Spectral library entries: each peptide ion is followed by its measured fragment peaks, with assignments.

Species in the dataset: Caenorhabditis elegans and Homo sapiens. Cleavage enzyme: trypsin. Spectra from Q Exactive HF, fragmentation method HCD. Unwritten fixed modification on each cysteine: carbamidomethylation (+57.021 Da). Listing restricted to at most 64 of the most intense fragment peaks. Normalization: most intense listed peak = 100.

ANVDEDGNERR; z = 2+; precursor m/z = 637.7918
110.072	18	?
112.087	12	immonium R-NH3
129.103	7	?
131.082	4	?
141.066	10	?
147.113	8	?
158.093	6	a_2+
166.113	6	?
169.061	11	b_2-NH3+
175.119	42	y_1+
186.088	78	b_2+
186.123	7	int NV-CO
214.119	4	int NV
215.102	4	int VD
221.104	3	?
240.134	7	?
244.166	9	?
245.076	4	int DE
249.098	11	?
251.151	6	?
257.161	3	a_3+
267.109	17	?
268.130	3	b_3-NH3+
277.087	3	?
285.156	7	b_3+
290.161	4	?
294.149	4	?
308.172	24	?
314.193	3	y_2-NH3+
316.167	100	y_5++
331.221	17	y_2+
362.181	5	?
373.681	15	y_6++
380.193	10	?
383.156	4	b_4-NH3+
400.183	4	b_4+
408.186	3	?
421.259	5	?
429.197	11	y_7-H2O++
438.202	59	y_7++
457.217	3	int GNER
468.257	3	?
475.227	5	?
491.224	5	?
495.715	7	y_8++
509.238	7	?
545.253	9	y_9++
574.301	12	y_4+
602.267	7	y_10++
607.758	5	?
614.303	9	y_5-NH3+
615.299	4	?
620.251	4	?
620.354	4	?
628.784	9	parent-H2O++
629.281	11	parent-NH3++
631.328	16	y_5+
644.255	4	b_6+
729.330	7	y_6-NH3+
858.375	8	y_7-NH3+
930.393	3	?
973.399	16	y_8-NH3+
1072.468	6	y_9-NH3+
1118.469	7	?
Posterior probability: 0.99